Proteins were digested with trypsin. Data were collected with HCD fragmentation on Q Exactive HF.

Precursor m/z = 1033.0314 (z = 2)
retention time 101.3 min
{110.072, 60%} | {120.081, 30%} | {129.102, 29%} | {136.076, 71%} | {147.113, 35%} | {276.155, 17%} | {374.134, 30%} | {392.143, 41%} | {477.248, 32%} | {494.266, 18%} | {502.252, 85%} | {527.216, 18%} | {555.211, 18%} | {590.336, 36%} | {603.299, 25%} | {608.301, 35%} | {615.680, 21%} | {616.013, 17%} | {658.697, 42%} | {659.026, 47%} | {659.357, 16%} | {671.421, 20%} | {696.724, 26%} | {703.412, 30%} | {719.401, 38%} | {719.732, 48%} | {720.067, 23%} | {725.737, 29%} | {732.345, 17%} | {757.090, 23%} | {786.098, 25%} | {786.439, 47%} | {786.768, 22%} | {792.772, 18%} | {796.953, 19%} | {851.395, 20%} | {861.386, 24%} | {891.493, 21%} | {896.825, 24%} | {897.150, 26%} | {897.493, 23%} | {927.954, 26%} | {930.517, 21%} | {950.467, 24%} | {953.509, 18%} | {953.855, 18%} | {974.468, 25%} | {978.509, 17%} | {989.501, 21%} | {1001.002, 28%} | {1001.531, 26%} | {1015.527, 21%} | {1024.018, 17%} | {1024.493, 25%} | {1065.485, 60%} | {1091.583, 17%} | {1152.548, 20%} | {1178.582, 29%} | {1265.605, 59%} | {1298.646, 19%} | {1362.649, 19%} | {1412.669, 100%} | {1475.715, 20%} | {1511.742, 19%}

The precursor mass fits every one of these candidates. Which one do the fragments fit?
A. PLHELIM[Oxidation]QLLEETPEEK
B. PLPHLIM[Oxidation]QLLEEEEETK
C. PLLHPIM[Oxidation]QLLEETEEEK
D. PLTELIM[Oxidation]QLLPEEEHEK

Candidate A, PLHELIM[Oxidation]QLLEETPEEK. Ion types: b and y; matched: 16 for A, 3 for B, 4 for C and 4 for D.

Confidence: 0.99
Assignments: 110.072 is imm. H; 129.102 is y1-H2O; 147.113 is y1; 276.155 is y2; 477.248 is b4; 502.252 is y4; 590.336 is b5; 603.299 is y5; 608.301 is y10^2; 703.412 is b6; 732.345 is y6; 861.386 is y7; 927.954 is y15^2; 974.468 is y8; 978.509 is b8; 1024.018 is prec-H2O^2; 1091.583 is b9; 1298.646 is y11-CH4SO; 1362.649 is y11; 1475.715 is y12